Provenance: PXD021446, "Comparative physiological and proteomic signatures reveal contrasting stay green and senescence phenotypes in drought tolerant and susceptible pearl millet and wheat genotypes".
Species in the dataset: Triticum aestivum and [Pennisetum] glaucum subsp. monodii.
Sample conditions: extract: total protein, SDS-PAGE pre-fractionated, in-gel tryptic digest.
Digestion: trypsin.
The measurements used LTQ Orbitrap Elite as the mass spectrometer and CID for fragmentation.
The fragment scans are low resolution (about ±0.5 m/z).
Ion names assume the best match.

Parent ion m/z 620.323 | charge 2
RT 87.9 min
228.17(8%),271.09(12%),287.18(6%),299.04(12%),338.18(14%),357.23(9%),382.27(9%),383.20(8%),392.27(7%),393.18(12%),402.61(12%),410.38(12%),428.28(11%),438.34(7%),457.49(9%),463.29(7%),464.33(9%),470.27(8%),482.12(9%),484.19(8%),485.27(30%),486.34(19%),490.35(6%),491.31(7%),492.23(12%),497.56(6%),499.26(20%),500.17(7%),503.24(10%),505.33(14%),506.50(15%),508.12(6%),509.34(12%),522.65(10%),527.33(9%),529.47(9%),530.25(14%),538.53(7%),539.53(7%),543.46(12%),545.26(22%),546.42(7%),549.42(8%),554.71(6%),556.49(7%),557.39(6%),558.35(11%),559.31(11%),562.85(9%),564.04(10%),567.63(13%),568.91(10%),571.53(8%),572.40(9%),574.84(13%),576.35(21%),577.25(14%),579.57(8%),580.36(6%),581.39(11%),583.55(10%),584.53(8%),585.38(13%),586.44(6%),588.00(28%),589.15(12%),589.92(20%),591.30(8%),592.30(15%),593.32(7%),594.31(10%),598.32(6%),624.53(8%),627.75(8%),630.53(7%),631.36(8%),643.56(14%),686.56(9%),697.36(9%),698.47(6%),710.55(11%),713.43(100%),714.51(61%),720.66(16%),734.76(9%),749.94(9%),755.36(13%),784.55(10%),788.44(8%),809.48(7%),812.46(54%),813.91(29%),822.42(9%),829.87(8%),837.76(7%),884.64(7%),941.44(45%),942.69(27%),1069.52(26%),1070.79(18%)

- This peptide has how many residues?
  11 residues.

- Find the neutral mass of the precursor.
  Using (m/z − 1.00728) × 2, the mass is 1238.631 Da.

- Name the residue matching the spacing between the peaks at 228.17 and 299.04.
  Delta = 70.87; match: alanine (A) (residue mass 71.04).

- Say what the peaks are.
  713.43 y5, 812.46 y6, 941.44 y7, 485.27 y3, 1069.52 y9, 338.18 y2, 755.36 b8, 299.04 b4, 271.09 a4, 509.34 b6-H2O, 428.28 b5, 527.33 b6, 357.23 y5^2, 228.17 b3, 598.32 y4

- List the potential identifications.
  GLGAEVDLFYR
Certainty: 0.99
Could also be: nothing close